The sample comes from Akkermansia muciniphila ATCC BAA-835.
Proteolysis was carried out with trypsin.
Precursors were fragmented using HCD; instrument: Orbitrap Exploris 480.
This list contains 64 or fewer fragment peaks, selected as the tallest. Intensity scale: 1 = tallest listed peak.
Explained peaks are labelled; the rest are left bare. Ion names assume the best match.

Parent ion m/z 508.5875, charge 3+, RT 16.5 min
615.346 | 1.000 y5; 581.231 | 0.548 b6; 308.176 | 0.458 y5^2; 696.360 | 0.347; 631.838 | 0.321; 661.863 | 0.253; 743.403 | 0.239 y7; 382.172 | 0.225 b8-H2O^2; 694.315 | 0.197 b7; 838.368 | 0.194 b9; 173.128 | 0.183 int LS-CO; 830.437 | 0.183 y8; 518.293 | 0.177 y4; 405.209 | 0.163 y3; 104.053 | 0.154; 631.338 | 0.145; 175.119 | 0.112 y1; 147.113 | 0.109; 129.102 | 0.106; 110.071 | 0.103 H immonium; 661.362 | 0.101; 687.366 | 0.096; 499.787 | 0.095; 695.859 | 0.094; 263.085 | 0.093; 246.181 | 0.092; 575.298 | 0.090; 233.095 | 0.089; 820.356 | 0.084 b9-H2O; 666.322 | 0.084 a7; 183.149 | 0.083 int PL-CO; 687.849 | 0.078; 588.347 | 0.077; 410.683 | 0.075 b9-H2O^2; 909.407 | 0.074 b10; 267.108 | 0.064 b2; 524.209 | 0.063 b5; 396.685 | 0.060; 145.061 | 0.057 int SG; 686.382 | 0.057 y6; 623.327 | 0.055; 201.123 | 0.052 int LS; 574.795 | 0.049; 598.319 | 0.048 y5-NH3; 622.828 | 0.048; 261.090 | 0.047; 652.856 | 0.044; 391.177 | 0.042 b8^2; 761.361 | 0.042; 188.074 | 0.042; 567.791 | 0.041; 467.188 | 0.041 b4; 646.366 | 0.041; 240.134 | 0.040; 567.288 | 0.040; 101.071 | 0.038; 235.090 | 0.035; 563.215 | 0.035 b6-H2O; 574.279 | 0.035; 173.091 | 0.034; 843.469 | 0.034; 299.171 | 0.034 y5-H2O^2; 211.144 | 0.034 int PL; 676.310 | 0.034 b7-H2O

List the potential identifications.
1. HEEAGGLSGAPLTER, 99%

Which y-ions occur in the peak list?
y1, y3, y4, y5, y6, y7 and y8.

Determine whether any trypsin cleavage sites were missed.
Zero missed sites.

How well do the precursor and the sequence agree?
The expected m/z is 508.5865, making the error +2.0 ppm.